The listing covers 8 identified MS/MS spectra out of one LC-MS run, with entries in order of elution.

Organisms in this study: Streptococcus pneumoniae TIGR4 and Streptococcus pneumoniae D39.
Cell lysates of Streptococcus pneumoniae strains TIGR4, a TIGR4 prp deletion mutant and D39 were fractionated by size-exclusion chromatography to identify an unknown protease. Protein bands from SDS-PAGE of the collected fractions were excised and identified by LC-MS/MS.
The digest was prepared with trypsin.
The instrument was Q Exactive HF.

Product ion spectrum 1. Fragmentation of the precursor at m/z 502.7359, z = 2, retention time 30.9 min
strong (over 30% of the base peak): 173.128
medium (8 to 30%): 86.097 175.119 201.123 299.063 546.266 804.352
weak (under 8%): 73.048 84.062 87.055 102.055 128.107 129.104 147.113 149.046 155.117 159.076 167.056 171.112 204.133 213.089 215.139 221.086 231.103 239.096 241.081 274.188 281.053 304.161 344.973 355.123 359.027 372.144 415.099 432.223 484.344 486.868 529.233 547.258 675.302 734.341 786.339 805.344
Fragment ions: 175.119 y1, 304.161 y2, 432.223 y3, 546.266 y4, 675.302 y5, 804.352 y6, 201.123 b2, 529.233 y4-17, 786.339 y6-18, 173.128 a2, 86.097 immonium L/I, 87.055 immonium N, 102.055 immonium E
Best hit: SIEENQER
ID confidence: high, 99%
Competing matches: none found
Taxon: Streptococcus pneumoniae

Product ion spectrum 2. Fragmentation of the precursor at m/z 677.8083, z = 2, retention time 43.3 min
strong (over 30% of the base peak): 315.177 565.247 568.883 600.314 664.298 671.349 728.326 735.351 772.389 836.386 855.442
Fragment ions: 565.247 y5, 664.298 y6, 735.351 y7, 836.386 y8, 315.177 y3-64, 600.314 y6-64, 671.349 y7-64
Best hit: SGINM(+15.99)TAVADM(+15.99)GR
ID confidence: fairly high, 90%
Competing matches: none found
Taxon: Streptococcus pneumoniae

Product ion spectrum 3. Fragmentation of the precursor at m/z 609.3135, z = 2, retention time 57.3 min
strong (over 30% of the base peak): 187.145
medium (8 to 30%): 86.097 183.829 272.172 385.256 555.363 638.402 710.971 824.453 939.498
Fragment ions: 272.172 y2, 385.256 y3, 555.363 y5, 638.402 y6-64, 187.145 a2, 86.097 immonium L/I
Best hit: TLDGEM(+15.99)GILPR
ID confidence: fairly high, 90%
Competing matches: none found
Taxon: Streptococcus pneumoniae

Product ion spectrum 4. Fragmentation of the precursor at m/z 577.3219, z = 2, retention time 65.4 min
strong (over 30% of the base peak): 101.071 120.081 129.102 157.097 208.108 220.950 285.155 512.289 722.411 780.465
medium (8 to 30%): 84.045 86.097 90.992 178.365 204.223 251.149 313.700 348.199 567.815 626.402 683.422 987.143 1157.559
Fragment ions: 512.289 y4, 722.411 y6, 157.097 b2, 285.155 b3, 129.102 a2, 251.149 internal IH, 84.045 immonium Q-17, 86.097 immonium L/I, 101.071 immonium Q, 120.081 immonium F
Best hit: GVQFPIHLDK
ID confidence: fairly high, 90%
Competing matches: none found
Taxon: Streptococcus pneumoniae

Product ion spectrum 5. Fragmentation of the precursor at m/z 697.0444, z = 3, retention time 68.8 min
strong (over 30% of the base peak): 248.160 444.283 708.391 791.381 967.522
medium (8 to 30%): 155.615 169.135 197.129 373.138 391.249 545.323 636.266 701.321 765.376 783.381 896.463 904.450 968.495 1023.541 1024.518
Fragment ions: 248.160 y2, 444.283 y4, 545.323 y5, 708.391 y6, 1023.541 y9, 967.522 b10, 765.376 b8-18, 169.135 internal PV-28, 197.129 internal PV
Best hit: KDNAPVGTLAVDSIYTPVTK
ID confidence: fairly high, 90%
Competing matches: none found
Taxon: Streptococcus pneumoniae

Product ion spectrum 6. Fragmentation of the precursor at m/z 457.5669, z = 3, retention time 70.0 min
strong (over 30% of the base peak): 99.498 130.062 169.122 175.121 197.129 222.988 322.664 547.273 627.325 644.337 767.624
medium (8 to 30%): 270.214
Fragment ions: 175.121 y1, 547.273 y3, 644.337 y4, 322.664 y4^2
Best hit: VNPVESTPWWR
ID confidence: fairly high, 90%
Competing matches: none found
Taxon: Streptococcus pneumoniae

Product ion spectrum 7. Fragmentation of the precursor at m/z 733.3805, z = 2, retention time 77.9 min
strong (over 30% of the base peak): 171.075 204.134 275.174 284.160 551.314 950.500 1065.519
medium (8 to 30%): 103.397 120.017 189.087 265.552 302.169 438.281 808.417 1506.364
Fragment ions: 204.134 y2, 275.174 y3, 551.314 y5, 808.417 y7, 950.500 y9, 1065.519 y10, 189.087 b2, 302.169 b3, 171.075 b2-18, 284.160 b3-18
Best hit: STIVDAAEQYLAGK
ID confidence: high, 99%
Competing matches: none found
Taxon: Streptococcus pneumoniae

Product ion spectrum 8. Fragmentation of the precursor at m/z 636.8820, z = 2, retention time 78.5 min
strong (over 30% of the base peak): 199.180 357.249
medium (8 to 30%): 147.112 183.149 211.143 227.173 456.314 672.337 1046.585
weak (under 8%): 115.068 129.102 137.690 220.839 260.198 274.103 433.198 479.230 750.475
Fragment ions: 147.112 y1, 260.198 y2, 357.249 y3, 456.314 y4, 1046.585 y10, 227.173 b2, 129.102 y1-18, 199.180 a2, 183.149 internal PL-28, 211.143 internal PL, 274.103 internal TGD
Best hit: LIGTGDLFVPLK
ID confidence: fairly high, 90%
Competing matches: none found
Taxon: Streptococcus pneumoniae